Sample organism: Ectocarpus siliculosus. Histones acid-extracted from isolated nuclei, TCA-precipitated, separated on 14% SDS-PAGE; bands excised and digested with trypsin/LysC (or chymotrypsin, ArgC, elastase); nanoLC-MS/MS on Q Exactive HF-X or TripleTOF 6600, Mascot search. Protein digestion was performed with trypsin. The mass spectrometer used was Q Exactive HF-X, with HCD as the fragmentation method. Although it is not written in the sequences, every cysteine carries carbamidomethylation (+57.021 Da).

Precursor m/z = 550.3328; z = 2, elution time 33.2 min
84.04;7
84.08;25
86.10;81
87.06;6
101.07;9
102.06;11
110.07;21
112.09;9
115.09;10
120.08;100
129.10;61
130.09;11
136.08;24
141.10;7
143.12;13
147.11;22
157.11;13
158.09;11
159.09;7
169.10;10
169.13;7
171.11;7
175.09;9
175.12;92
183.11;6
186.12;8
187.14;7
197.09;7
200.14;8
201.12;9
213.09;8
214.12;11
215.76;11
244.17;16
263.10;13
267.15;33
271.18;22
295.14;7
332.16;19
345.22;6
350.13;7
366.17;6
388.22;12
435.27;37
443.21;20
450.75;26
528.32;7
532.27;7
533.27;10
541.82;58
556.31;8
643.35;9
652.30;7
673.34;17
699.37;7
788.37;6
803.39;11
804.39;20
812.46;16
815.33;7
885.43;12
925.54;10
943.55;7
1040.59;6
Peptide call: RVEAAATLIR [0.90]
Modifications: none; Elemental formula: C47H86N16O14; Monoisotopic mass: 1098.6509 Da; Mass error: +0.1 ppm; Bond coverage: 4 of 9; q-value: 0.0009; Species: Ectocarpus siliculosus; Observed mass: 1098.651 Da
Interpreted peaks: E-H2O immonium 84.04, L/I immonium 86.10, E immonium 102.06, R-NH3 immonium 112.09, y1-H2O 157.11, y1-NH3 158.09, y1 175.12, int. AAA 214.12, y2-NH3 271.18, parent-NH3^2 541.82, b7 699.37, b8 812.46, b9 925.54, y9 943.55